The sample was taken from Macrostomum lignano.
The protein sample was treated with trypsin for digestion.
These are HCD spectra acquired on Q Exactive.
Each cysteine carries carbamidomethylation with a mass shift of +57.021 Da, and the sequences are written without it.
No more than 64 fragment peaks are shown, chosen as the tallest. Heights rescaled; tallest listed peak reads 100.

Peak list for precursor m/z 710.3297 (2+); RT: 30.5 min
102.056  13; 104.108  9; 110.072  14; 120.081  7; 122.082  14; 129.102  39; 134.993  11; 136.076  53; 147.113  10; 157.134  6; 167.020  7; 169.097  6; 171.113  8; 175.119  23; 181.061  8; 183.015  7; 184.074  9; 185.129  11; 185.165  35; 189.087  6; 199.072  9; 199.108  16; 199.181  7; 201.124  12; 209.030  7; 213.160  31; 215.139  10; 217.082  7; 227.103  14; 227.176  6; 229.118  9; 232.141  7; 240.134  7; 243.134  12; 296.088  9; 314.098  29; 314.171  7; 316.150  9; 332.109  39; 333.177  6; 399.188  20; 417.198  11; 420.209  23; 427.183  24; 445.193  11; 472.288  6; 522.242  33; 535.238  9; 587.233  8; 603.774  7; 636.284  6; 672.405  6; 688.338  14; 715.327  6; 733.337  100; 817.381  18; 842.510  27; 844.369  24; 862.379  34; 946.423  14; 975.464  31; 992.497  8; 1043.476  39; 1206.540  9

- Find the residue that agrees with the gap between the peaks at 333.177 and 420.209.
  The peaks are 87.032 apart, matching serine (S) with residue mass 87.032.

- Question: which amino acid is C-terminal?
  K, that is, lysine.

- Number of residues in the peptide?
  Its length is 13 residues.

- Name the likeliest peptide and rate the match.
  ESDLLEPTDSGEK
ID confidence: 0.99

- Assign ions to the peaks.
  102.056 [a1], 129.102 [y1-18], 147.113 [y1], 189.087 [a2], 199.072 [b2-18], 217.082 [b2], 314.098 [b3-18], 316.150 [y3-17], 332.109 [b3], 333.177 [y3], 417.198 [a4], 420.209 [y4], 427.183 [b4-18], 445.193 [b4], 535.238 [y5], 587.233 [internal PTDSGE], 636.284 [y6], 715.327 [y7-18], 733.337 [y7], 844.369 [y8-18], 862.379 [y8], 975.464 [y9]
Likely co-fragmented peptide: LVYPEEGQNVDR (2+, m/z 709.85): 175.119 [y1], 213.160 [b2], 688.338 [y6], 817.381 [y7], 946.423 [y8], 1043.476 [y9], 1206.540 [y10]